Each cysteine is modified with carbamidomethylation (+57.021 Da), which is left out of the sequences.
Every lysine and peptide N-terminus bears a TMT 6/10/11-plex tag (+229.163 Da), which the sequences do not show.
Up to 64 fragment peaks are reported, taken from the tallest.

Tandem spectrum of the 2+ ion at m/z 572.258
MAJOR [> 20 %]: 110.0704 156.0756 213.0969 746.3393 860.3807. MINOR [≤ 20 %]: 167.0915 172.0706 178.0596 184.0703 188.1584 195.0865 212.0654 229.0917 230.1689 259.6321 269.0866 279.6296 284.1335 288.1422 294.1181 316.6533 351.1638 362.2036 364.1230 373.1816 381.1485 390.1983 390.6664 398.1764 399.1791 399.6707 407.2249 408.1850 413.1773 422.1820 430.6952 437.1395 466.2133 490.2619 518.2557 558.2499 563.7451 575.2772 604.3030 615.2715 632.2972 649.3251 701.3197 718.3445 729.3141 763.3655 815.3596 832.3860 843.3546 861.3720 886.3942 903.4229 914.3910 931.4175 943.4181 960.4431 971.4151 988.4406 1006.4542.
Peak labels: 110.0704 [H immonium], 156.0756 [y1], 172.0706 [internal-GN], 195.0865 [y2-H2O], 213.0969 [y2], 229.0917 [internal-NN], 230.1689 [tag ion], 284.1335 [y3], 362.2036 [a1], 381.1485 [y4-NH3], 390.1983 [b1], 398.1764 [y4], 490.2619 [a2], 518.2557 [b2], 558.2499 [b3-NH3], 563.7451 [prec-NH3++], 575.2772 [b3], 604.3030 [a4], 615.2715 [b4-NH3], 632.2972 [b4], 718.3445 [a5], 729.3141 [b5-NH3], 746.3393 [b5], 832.3860 [a6], 843.3546 [b6-NH3], 860.3807 [b6], 903.4229 [a7], 914.3910 [b7-NH3], 931.4175 [b7], 960.4431 [a8], 971.4151 [b8-NH3], 988.4406 [b8]
Leading candidate: CQGGNNAGH
Confidence: confident
PTMs: only the fixed ones
Monoisotopic mass: 1142.5090 Da
Observed mass: 1142.501 Da
Peptide ends: one end was not made by the enzyme
Stretches of unproven order: none

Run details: Digestion was done with trypsin. For these spectra the fragmentation method was HCD.